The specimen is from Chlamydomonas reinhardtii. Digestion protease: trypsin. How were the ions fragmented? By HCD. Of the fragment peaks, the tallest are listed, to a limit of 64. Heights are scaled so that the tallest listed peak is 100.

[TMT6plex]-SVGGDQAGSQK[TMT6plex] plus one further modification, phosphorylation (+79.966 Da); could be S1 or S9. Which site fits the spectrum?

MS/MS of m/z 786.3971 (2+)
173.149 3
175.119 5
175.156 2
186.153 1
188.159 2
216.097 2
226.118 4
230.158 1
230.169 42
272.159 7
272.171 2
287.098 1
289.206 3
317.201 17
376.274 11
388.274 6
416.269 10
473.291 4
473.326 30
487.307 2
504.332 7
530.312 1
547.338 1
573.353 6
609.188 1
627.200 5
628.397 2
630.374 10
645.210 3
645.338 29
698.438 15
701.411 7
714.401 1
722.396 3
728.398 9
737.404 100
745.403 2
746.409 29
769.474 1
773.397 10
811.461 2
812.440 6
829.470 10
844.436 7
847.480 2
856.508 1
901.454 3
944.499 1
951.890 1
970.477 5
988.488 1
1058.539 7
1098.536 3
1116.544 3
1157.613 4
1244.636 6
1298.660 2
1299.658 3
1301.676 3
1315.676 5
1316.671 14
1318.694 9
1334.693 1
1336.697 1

The observation of b(1) at 317.201, b(2) at 416.269 and b(5) at 645.338 is consistent with S9 and inconsistent with S1. site: S9 | peptide: [TMT6plex]-SVGGDQAGS[Phospho]QK[TMT6plex].

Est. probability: 99%
What each peak is:
- intact tag, 230.17
- a(1), 289.21
- b(1), 317.20
- y(1), 376.27
- a(2), 388.27
- b(2), 416.27
- b(3), 473.29
- y(2)-NH3, 487.31
- y(2), 504.33
- b(4), 530.31
- y(3)-H3PO4, 573.35
- y(4)-H3PO4, 630.37
- b(5), 645.34
- y(5)-H3PO4, 701.41
- parent-H3PO4^2+, 737.40
- a(6), 745.40
- b(6), 773.40
- y(6)-H3PO4, 829.47
- b(7), 844.44
- b(8), 901.45
- y(7)-H3PO4, 944.50
- b(9)-H3PO4, 970.48
- y(9)-H3PO4, 1058.54
- b(10)-H3PO4, 1098.54
- y(10)-H3PO4, 1157.61